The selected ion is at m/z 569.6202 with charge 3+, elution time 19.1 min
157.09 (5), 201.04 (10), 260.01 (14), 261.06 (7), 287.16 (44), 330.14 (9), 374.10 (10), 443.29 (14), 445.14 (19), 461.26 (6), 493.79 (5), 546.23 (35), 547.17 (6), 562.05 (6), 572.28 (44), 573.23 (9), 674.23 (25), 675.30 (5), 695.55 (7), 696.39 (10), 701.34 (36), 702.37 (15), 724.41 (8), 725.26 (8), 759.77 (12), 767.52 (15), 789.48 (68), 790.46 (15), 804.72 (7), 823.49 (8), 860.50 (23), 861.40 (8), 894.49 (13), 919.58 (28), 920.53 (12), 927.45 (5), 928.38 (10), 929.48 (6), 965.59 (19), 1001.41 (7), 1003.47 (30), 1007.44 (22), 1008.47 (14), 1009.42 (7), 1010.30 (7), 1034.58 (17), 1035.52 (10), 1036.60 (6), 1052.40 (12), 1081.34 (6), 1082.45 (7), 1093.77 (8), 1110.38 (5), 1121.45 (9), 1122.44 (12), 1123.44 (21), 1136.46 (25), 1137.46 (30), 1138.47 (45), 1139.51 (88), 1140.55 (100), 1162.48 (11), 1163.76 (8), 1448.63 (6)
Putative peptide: RIREEFADQTANEK, 0.99
Modifications: none | Molecular formula: C71H115N23O26 | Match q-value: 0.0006 | Protein match: ISWI chromatin-remodeling complex ATPase ISW1 (ISW1, P38144) | Protein positions: 1080-1093 | Taxon: Saccharomyces cerevisiae | Order not shown by the fragments: R1-I2
Peak identities: c13++ at 789.48, c2 at 287.16, c4 at 572.28, c5 at 701.34, z5 at 546.23, c7 at 919.58, z10 at 1136.46, z6 at 674.23, z8 at 860.50, z9 at 1007.44, z4 at 445.14, c8 at 1034.58, c3 at 443.29, z2 at 260.01, c9 at 1162.48, z3 at 374.10, c12 at 1448.63, y4 at 461.26

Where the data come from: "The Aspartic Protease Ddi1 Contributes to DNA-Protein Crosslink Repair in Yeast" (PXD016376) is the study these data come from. Species of origin: Saccharomyces cerevisiae. Experimental condition: material: chromatin fraction. Proteolysis was carried out with trypsin. Which instrument and fragmentation? Orbitrap Fusion and EThcD. The fragment scans are low resolution (about ±0.5 m/z).